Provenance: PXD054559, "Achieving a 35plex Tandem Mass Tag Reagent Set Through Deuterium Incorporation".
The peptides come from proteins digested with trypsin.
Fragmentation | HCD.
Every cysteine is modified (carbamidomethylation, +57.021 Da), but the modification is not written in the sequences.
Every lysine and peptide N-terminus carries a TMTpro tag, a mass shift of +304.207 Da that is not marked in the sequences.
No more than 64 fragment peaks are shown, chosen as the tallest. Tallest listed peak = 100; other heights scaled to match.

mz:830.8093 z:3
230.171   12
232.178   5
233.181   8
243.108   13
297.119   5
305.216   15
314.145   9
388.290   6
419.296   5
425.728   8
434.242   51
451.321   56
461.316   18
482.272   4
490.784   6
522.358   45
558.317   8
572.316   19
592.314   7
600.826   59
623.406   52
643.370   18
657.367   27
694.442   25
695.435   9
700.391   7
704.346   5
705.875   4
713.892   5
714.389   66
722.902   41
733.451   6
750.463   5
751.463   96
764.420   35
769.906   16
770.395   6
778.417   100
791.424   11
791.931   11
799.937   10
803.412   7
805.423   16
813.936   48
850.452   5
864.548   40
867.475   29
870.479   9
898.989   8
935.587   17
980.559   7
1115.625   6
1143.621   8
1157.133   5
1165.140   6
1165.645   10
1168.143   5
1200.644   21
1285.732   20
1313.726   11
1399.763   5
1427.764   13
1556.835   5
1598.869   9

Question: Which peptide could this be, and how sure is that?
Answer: RPHGDIYGINQALGATAK
Match probability: 99%

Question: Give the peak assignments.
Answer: 451.321 y(1), 522.358 y(2), 623.406 y(3), 694.442 y(4), 751.463 y(5), 864.548 y(6), 935.587 y(7), 461.316 b(1), 867.475 b(5), 434.242 b(5)^2, 980.559 b(6), 490.784 b(6)^2, 1143.621 b(7), 572.316 b(7)^2, 1200.644 b(8), 600.826 b(8)^2, 1313.726 b(9), 657.367 b(9)^2, 1427.764 b(10), 714.389 b(10)^2, 778.417 b(11)^2, 813.936 b(12)^2, 870.479 b(13)^2, 898.989 b(14)^2, 733.451 y(5)-H2O, 850.452 b(5)-NH3, 425.728 b(5)-NH3^2, 482.272 b(6)-NH3^2, 592.314 b(8)-NH3^2, 705.875 b(10)-NH3^2, 769.906 b(11)-NH3^2, 805.423 b(12)-NH3^2, 1115.625 a(7), 1285.732 a(9), 243.108 internal NQ, 314.145 internal NQA, 305.216 intact tag

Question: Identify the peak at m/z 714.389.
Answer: m/z 714.389 is identified as b(10)^2, representing the first 10 residues (RPHGDIYGIN), charge 2+.

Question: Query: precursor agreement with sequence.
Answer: Against the calculated m/z of 830.8073, the error is +2.4 ppm.

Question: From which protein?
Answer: Diacylglycerol kinase alpha (DGKA, P23743), residues 617 to 634.

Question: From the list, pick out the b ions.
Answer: b1, b5, b6, b7, b8, b9, b10, b11, b12, b13 and b14.